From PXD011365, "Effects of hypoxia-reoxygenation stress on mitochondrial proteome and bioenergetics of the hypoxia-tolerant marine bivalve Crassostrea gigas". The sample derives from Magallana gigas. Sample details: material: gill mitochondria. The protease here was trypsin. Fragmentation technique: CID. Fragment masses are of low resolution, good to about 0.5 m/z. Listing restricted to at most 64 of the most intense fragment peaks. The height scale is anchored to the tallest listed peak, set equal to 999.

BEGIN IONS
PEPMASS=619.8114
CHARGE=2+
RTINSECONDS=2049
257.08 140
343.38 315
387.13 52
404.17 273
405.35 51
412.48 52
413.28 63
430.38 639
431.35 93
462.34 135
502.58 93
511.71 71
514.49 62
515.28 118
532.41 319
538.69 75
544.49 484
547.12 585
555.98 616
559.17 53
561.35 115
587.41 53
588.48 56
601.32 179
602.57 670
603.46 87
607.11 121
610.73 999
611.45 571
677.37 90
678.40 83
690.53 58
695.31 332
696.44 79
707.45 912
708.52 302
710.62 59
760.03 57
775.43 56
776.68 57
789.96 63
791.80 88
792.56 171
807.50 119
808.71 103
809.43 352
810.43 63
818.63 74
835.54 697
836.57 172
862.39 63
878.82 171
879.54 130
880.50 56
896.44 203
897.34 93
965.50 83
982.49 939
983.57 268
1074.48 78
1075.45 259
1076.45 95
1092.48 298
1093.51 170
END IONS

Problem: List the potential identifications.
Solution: GAQFQYNSPVK, probability 99%

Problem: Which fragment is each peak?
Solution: b3 at 257.08 | y3 at 343.38 | b4-NH3 at 387.13 | b4 at 404.17 | b4 iso1 at 405.35 | y4-NH3 at 413.28 | y4 at 430.38 | y4 iso1 at 431.35 | b5-H2O at 514.49 | b5-NH3 at 515.28 | b5 at 532.41 | y5 at 544.49 | y9²⁺ at 555.98 | parent-H2O²⁺ at 610.73 | b6-H2O at 677.37 | y6-NH3 at 690.53 | b6 at 695.31 | b6 iso1 at 696.44 | y6 at 707.45 | y6 iso1 at 708.52 | b7 at 809.43 | b7 iso1 at 810.43 | y7 at 835.54 | y7 iso1 at 836.57 | b8-NH3 at 879.54 | b8-NH3 iso1 at 880.50 | b8 at 896.44 | b8 iso1 at 897.34 | y8-NH3 or a9 at 965.50 | y8 at 982.49 | y8 iso1 at 983.57 | b10-H2O at 1074.48 | b10-NH3 at 1075.45 | b10-NH3 iso1 at 1076.45 | b10 at 1092.48 | b10 iso1 at 1093.51